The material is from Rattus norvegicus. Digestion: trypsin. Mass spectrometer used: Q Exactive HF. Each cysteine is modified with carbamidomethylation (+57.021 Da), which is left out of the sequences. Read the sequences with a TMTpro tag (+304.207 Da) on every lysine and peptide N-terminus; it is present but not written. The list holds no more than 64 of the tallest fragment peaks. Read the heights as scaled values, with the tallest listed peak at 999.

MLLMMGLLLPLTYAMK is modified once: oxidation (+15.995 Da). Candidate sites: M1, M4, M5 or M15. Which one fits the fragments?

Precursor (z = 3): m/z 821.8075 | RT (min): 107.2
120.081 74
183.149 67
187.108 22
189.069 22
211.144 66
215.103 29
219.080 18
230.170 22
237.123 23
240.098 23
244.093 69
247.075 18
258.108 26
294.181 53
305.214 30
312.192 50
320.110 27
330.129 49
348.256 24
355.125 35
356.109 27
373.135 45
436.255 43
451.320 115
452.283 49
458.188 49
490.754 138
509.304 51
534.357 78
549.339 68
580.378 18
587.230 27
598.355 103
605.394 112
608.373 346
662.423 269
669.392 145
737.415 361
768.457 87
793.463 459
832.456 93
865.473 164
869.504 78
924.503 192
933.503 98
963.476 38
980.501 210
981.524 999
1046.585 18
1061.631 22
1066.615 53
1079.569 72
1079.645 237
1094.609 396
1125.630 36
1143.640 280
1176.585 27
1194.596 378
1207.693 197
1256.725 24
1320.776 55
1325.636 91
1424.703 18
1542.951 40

The fragment evidence, b6 at 981.524, b7 at 1094.609 and y7 at 1143.640, agrees with M15 but not with M5. The ion evidence from b4 at 793.463, b6 at 981.524 and b7 at 1094.609 matches a modified M15 and not a modification on M4. It is M15, and not M1, that fits b4 at 793.463, b6 at 981.524 and b7 at 1094.609. The modification is assigned to M15: MLLMMGLLLPLTYAM(+15.99)K.

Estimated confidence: 99%
Peaks accounted for: 451.32 y1; 598.36 y2; 669.39 y3; 832.46 y4; 933.50 y5; 1046.59 y6; 1143.64 y7; 1256.73 y8; 436.26 b1; 549.34 b2; 662.42 b3; 793.46 b4; 924.50 b5; 981.52 b6; 1094.61 b7; 1207.69 b8; 1320.78 b9; 534.36 y2-64; 605.39 y3-64; 768.46 y4-64; 869.50 y5-64; 1079.65 y7-64; 1125.63 y7-18; 1066.62 a7; 183.15 int LP-28; 189.07 int MG; 211.14 int LP; 219.08 int AM(+15.99); 294.18 int PLT-18; 312.19 int PLT; 320.11 int MMG; 305.21 whole tag